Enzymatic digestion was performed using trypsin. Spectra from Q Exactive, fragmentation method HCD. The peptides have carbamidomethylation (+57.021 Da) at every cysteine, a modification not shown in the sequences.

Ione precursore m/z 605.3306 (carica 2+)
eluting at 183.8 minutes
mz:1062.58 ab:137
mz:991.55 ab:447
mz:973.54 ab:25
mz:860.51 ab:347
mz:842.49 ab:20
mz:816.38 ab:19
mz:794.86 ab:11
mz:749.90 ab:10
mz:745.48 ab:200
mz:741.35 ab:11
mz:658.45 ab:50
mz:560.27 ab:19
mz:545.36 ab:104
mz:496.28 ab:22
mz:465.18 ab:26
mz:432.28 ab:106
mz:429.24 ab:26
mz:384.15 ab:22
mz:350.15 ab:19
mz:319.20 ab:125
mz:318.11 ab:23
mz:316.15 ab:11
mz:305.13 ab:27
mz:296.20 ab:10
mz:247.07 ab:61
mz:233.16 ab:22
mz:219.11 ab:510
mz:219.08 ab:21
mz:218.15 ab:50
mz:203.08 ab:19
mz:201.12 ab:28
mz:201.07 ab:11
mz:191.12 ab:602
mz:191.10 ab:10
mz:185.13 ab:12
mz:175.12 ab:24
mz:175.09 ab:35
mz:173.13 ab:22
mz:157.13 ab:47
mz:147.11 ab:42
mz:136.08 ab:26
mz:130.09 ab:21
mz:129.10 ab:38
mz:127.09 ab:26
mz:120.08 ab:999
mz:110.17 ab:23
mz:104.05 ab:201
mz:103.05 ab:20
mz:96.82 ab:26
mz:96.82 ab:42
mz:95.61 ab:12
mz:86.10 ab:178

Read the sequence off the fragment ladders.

In neutral form, the 2+ precursor at m/z 605.3306 has a mass of 1208.647 Da.

y series read C-terminus first; origin at water plus a proton (19.018):
y1 147.11: +128.09 = K
y2 218.15: +71.04 = A
y3 319.20: +101.05 = T
y4 432.28: +113.08 = L/I
y5 545.36: +113.08 = L/I
y6 658.45: +113.09 = L/I
y7 745.48: +87.03 = S
y8 860.51: +115.03 = D
y9 991.55: +131.04 = M
y10 1062.58: +71.03 = A
Intact peptide (MH+) less the final y ion: 147.07 = F

The b series is read from the N-terminus and starts from a proton (1.007):
b2 219.11: +218.10 = maybe A + F; order not shown
b3 350.15: +131.04 = M
b4 465.18: +115.03 = D

So the match is FAMDSLLLTAK, and its mass works out to 1208.647 Da. The ladders do not distinguish L from I.

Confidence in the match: 99%
Marked peaks: 147.11 (y(1)); 218.15 (y(2)); 319.20 (y(3)); 432.28 (y(4)); 545.36 (y(5)); 658.45 (y(6)); 745.48 (y(7)); 860.51 (y(8)); 991.55 (y(9)); 496.28 (y(9)^2); 1062.58 (y(10)); 219.11 (b(2)); 350.15 (b(3)); 465.18 (b(4)); 129.10 (y(1)-H2O); 130.09 (y(1)-NH3); 201.12 (y(2)-NH3); 842.49 (y(8)-H2O); 973.54 (y(9)-H2O); 191.12 (a(2)); 175.09 (internal-AM-CO); 203.08 (internal-AM); 219.08 (internal-MD-CO); 247.07 (internal-MD); 316.15 (internal-DSL); 318.11 (internal-AMD); 429.24 (internal-DSLL); 86.10 (imm. L/I); 104.05 (imm. M); 120.08 (imm. F)